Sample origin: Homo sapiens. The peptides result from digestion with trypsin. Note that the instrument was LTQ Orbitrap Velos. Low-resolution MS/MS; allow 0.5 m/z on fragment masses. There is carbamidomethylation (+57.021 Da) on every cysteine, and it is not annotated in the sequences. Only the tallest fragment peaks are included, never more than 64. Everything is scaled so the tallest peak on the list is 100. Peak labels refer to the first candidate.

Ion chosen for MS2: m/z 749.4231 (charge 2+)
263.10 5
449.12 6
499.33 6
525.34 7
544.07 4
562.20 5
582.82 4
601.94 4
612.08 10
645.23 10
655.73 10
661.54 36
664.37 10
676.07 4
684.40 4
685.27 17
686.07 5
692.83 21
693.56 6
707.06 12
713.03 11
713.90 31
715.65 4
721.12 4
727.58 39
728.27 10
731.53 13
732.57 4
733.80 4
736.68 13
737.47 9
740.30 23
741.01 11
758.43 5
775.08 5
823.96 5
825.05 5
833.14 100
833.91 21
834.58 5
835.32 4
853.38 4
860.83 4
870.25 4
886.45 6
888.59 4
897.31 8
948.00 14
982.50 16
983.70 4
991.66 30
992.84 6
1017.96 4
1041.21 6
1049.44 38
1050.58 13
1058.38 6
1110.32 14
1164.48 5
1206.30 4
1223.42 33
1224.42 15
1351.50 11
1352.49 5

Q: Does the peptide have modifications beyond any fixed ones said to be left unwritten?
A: The answer is no.

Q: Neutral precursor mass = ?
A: 1496.832 Da, from (m/z − 1.00728) × 2.

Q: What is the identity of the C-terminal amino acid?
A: Lysine (K)

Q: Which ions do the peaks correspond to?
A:
y5: 645.23
y6: 758.43
y7: 886.45
y8: 1049.44
y8++: 525.34
y9: 1164.48
y9++: 582.82
y10++: 664.37
y11++: 692.83
b4: 449.12
b5: 612.08
b7: 853.38
b8: 982.50
b9: 1110.32
b10: 1223.42
b11: 1351.50
b7-H2O: 835.32
b10-NH3: 1206.30
b8 isotope: 983.70
y8 isotope: 1050.58
b10 isotope: 1224.42
b11 isotope: 1352.49

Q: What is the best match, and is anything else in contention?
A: IGYDYKLEQIKK (almost certain, 99%)